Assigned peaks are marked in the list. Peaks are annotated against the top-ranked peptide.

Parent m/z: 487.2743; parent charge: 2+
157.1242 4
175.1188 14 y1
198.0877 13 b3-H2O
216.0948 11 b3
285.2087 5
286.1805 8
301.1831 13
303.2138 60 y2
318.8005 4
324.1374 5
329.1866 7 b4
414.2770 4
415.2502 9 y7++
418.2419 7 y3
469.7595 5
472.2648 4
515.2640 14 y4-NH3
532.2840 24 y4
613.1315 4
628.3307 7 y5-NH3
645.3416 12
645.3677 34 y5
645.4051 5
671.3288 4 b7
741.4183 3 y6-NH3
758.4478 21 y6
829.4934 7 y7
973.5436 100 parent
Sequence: GSALINDKR (0.99)
Modifications: none; Precursor mass error: -1.2 ppm; Bond coverage: 7 of 8; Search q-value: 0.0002; Protein match: Aspartate aminotransferase (aspC, P00509); Residues: 86-94

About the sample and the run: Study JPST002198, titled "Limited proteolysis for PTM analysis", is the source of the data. Protease for the digest: trypsin. Spectra from TripleTOF 5600.